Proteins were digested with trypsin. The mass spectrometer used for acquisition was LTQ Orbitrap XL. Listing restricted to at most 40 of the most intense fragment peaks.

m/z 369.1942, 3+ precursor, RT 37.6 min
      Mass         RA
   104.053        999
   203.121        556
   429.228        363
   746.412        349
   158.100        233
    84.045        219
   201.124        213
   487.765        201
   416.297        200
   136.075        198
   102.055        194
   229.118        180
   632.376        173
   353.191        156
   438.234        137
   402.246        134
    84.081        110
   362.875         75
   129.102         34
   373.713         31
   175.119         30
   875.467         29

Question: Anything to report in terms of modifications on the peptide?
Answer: No.

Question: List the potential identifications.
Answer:
1. MVENSELRK | 99%

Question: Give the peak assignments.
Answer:
y(3): 416.297
y(5): 632.376
y(6): 746.412
y(6)++: 373.713
y(7): 875.467
y(7)++: 438.234
y(8)++: 487.765
y(1)-H2O: 129.102
y(7)-H2O++: 429.228
a(2): 203.121
internal VE-CO: 201.124
internal VE: 229.118
immonium E-H2O: 84.045
immonium K-NH3: 84.081
immonium E: 102.055
immonium M: 104.053

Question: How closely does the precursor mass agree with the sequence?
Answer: The calculated m/z comes out at 369.1939, for an error of +0.9 ppm.

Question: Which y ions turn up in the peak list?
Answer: y3, y5, y6, y7 and y8.

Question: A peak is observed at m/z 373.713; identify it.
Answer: The signal at m/z 373.713 corresponds to y(6)++, namely the last 6 residues (NSELRK), charge 2+.